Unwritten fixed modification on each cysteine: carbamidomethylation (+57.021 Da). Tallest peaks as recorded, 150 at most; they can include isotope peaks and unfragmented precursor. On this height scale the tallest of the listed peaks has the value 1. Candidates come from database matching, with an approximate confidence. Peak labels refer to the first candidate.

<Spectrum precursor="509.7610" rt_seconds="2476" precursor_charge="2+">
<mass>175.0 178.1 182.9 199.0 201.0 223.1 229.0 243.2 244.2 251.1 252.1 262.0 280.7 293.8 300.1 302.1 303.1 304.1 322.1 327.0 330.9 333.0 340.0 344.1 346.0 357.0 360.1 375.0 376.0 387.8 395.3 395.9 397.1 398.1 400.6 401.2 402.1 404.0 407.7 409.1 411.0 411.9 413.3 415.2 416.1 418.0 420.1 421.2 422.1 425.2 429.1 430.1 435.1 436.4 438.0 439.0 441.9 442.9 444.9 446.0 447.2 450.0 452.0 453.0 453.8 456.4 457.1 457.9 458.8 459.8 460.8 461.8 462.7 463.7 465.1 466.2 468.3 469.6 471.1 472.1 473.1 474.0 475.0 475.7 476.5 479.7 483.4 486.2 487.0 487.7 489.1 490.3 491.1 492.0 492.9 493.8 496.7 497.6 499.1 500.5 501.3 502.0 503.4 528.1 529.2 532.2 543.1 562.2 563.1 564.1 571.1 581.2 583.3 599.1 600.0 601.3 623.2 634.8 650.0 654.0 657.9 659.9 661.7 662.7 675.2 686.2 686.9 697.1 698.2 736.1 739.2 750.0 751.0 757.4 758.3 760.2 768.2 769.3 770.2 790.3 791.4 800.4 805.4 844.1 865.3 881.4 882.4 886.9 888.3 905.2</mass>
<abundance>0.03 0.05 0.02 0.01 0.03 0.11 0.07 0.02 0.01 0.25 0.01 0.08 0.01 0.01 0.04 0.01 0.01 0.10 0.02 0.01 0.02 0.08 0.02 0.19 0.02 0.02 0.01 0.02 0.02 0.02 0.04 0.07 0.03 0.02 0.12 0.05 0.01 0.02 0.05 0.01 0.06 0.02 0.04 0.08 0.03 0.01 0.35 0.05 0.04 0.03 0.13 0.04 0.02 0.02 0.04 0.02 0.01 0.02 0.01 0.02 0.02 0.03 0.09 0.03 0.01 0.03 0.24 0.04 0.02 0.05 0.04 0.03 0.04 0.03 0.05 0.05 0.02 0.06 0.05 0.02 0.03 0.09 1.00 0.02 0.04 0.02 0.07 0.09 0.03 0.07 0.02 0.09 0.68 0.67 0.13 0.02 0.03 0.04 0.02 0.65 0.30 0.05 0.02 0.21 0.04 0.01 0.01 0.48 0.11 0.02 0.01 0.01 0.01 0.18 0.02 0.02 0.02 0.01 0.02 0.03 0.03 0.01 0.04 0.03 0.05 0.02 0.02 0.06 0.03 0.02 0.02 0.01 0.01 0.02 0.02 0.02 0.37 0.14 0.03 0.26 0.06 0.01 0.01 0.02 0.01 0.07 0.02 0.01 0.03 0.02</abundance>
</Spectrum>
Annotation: 175.0 y1 +R; 262.0 y2 +S; 333.0 y3 +A; 420.1 y4 +S; 491.1 y5 +A; 562.2 y6 +A; 675.2 y7 +L; 790.3 y8 +D; 905.2 y9 +D; 229.0 b2 +ID; 344.1 b3 +D; 457.1 b4 +L; 528.1 b5 +A; 599.1 b6 +A; 686.2 b7 +S; 473.1 y5-H2O; 888.3 y9-NH3; 201.0 a2; 429.1 a4; 500.5 precursor-H2O++; 421.2 y4 M+1; 529.2 b5 M+1; 563.1 y6 M+1; 600.0 b6 M+1; 791.4 y8 M+1
Ranking: {"IDDLAASASR": 0.99}
Intensity explained: 38%
Bonds covered: 9 of 9
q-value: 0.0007
Observed mass: 1017.507 Da

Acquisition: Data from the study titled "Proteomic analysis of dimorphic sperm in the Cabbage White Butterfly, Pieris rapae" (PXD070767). Species sampled: Pieris rapae rapae. Recorded for this sample: health: wild-caught adult male. The proteins underwent trypsin digestion. Spectra were acquired by CID fragmentation; the instrument was Orbitrap Fusion Lumos. MS2 resolution: low (0.5 m/z tolerance).